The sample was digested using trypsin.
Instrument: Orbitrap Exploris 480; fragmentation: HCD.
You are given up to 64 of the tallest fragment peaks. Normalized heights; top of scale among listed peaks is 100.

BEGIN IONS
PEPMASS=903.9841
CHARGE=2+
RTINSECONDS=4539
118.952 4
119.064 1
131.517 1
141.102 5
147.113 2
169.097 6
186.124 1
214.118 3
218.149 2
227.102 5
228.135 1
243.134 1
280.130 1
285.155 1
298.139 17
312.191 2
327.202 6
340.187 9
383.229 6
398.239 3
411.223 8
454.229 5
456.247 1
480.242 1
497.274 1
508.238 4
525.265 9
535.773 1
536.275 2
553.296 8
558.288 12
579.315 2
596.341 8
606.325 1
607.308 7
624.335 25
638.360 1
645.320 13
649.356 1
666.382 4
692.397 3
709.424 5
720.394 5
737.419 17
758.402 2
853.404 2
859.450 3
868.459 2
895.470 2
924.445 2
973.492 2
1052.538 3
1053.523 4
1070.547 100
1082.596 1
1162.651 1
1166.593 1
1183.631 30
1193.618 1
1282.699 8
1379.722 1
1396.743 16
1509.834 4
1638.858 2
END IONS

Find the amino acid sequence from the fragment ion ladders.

The precursor m/z of 903.9841 at charge 2+ translates to a neutral mass of 1805.954 Da.

y series read C-terminus first; origin at water plus a proton (19.018):
y1 147.113: +128.095 = K
y2 218.149: +71.036 = A
y ion 558.288: +340.139 = a gap of unknown composition
y ion 645.320: +87.032 = S
y ion 758.402: +113.082 = L/I
y ion 859.450: +101.048 = T
y ion 973.492: +114.042 = N
y ion 1070.547: +97.055 = P
y ion 1183.631: +113.084 = L/I
y ion 1282.699: +99.068 = V
y ion 1396.743: +114.044 = N
y ion 1509.834: +113.091 = L/I
y ion 1638.858: +129.024 = E
End of the y ladder to MH+: 168.10 = a mass that would fit A + P

b series, N-terminal end first, starting from the mass of a proton (1.007):
b2 169.097: +168.090 = a mass that would fit A + P
b3 298.139: +129.042 = E
b4 411.223: +113.084 = L/I
b5 525.265: +114.042 = N
b6 624.335: +99.070 = V
b7 737.419: +113.084 = L/I
b ion 1162.651: +425.232 = a gap of unknown composition

Sequence with mass gaps: [168.090]ELNVLPNTLS[340.139]AK. Leu and Ile weigh the same, so both are written L.

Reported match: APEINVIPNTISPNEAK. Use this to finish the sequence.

AP accounts for the 168.090 gap (calc. 168.090).
PNE accounts for the 340.139 gap (calc. 340.138).
Total: 1805.952 Da calculated, 1805.954 Da from the precursor.

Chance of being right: 99%
Marked peaks: 141.102 (a_2); 147.113 (y_1); 169.097 (b_2); 186.124 (internal NV-CO); 214.118 (internal NV); 218.149 (y_2); 227.102 (internal PE); 228.135 (internal IN); 243.134 (internal EI); 280.130 (b_3-H2O); 298.139 (b_3); 327.202 (internal INV); 340.187 (internal PEI); 383.229 (a_4); 411.223 (b_4); 454.229 (internal PEIN); 456.247 (internal EINV); 497.274 (a_5); 508.238 (b_5-NH3); 525.265 (b_5); 535.773 (y_10^2); 553.296 (internal PEINV); 558.288 (y_5); 596.341 (a_6); 606.325 (b_6-H2O); 607.308 (b_6-NH3); 624.335 (b_6); 645.320 (y_6); 666.382 (internal PEINVI); 709.424 (a_7); 720.394 (b_7-NH3); 737.419 (b_7); 758.402 (y_7); 859.450 (y_8); 868.459 (y_16^2); 895.470 (parent-NH3^2); 973.492 (y_9); 1052.538 (y_10-H2O); 1053.523 (y_10-NH3); 1070.547 (y_10); 1162.651 (b_11); 1166.593 (y_11-NH3); 1183.631 (y_11); 1282.699 (y_12); 1379.722 (y_13-NH3); 1396.743 (y_13); 1509.834 (y_14); 1638.858 (y_15)